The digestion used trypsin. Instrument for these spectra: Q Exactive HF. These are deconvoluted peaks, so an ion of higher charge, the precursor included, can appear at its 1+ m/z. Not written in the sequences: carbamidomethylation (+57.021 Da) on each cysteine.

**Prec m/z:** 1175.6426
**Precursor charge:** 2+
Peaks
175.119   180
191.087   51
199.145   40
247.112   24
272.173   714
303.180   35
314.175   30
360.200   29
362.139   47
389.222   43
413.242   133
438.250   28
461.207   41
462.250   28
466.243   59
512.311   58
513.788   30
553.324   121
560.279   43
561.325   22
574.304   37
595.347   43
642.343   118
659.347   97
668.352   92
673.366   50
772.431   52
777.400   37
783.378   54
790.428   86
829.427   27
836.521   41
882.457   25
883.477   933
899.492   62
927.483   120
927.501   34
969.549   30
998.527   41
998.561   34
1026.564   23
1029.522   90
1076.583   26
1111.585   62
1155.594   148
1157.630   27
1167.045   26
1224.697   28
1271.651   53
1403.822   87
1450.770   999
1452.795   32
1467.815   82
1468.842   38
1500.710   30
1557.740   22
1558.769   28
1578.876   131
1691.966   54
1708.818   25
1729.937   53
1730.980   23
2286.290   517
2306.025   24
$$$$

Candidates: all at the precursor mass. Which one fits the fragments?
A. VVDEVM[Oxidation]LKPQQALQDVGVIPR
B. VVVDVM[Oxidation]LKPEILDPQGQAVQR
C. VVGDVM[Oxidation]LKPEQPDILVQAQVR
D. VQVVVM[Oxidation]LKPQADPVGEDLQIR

B - VVVDVM[Oxidation]LKPEILDPQGQAVQR. Matched b and y ions stand at 8 for A, 14 for B, 3 for C and 2 for D.

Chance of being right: 0.99
Peak assignments: y1 (175.119), y2 (303.180), y8 (883.477), y10 (1111.585), y13 (1450.770), y14 (1578.876), y15 (1691.966), y19++ (1076.583), b2 (199.145), b4 (413.242), b5 (512.311), b6 (659.347), b7 (772.431), b13 (1467.815), y12-H2O++ (668.352), b6-CH4SO (595.347), b13-CH4SO (1403.822), int VM[Oxidation] (247.112), int VVD (314.175), int VM[Oxidation]L (360.200), int DVM[Oxidation] (362.139), int M[Oxidation]LK (389.222), int VDVM[Oxidation] (461.207)